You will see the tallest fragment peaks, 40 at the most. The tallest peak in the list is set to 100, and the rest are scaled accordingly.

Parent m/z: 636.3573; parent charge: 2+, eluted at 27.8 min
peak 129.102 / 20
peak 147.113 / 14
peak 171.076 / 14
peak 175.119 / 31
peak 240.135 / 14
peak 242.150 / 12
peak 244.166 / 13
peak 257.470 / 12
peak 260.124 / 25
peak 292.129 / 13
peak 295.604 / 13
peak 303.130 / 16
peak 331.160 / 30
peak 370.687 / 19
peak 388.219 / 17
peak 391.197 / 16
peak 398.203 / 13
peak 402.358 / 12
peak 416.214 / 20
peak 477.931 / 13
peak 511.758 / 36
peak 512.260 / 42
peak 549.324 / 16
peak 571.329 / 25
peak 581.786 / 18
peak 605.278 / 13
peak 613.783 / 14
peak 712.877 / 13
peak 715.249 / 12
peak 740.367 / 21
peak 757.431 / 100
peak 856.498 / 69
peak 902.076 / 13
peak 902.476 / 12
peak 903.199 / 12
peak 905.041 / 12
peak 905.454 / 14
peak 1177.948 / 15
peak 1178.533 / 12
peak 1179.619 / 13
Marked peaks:
147.113  y1 +K
244.166  y2 +P
571.329  y5 +GNR
757.431  y7 +SV
856.498  y8 +V
549.324  y11(2+) +AGL
303.130  b4
416.214  b5 +L
129.102  y1-H2O
398.203  b5-H2O
388.219  a5
242.150  internal-AGL
Leading candidate: SSAGLVSVGNRPK (99%)
Modified residues: none | Monoisotopic mass: 1270.6993 Da | Intensity explained: 41% | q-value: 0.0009 | Protein match: GATA-4/5/6 transcription factors (A0A0F7SYU6) | Residues: 1434-1446

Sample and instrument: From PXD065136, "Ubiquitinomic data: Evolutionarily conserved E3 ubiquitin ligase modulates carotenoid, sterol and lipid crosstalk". Source species: Phaffia rhodozyma. Recorded for this sample: strain: CBS 6938; genotype: wild type; material: cells; time: 12 h culture; extract: K-ε-GG ubiquitin remnant peptide enrichment. Digestion enzyme: trypsin. These are HCD spectra acquired on Q Exactive HF-X.